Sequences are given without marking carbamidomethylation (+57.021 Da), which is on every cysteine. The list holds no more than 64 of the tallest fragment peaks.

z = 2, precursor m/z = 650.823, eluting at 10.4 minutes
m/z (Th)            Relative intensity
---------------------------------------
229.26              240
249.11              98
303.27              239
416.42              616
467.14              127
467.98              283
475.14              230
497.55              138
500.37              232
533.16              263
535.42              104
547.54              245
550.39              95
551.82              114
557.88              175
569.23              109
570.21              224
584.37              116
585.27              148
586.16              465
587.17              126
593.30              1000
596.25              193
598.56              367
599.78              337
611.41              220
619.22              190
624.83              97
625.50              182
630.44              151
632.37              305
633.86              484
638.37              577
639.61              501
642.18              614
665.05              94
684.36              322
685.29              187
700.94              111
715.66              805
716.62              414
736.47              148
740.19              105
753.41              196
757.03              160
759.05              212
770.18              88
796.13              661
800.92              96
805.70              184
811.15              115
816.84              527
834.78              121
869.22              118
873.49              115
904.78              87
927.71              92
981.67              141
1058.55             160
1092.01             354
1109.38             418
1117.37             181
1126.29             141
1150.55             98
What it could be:
#1 GANNQTNGQLQR (99%)
Monoisotopic mass: 1299.6280 Da; Share of listed intensity explained: 22%; Bond coverage: 5 of 11; Measured neutral mass: 1299.631 Da
Ion assignments: 303.27: y2 +QR, 416.42: y3 +L, 715.66: y6 +NGQ, 816.84: y7 +T, 1058.55: y9 +NQ, 584.37: y5-NH3, 642.18: parent-H2O++, 716.62: y6 isotope

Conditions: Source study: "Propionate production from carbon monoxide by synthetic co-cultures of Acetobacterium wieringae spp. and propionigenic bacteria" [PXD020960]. The study covers Acetobacterium wieringae and Anaerotignum neopropionicum DSM 3847. Conditions of this sample: strain: Acetobacterium wieringae strain JM + Anaerotignum neopropionicum DSM 3847; material: cell pellet; treatment: carbon monoxide with 20 mM acetate; medium: basal medium with 1 mM formate, 0.1 g/L yeast extract, 20 mM acetate, CO/N2/CO2 (50:30:20) headspace; time: day 15; extract: SDS lysate, in-gel trypsin digest; fraction: gel slice 1. Proteolysis: trypsin. MS2 spectra: CID, acquired on LTQ Orbitrap. Expect fragment mass errors of up to 0.5 m/z.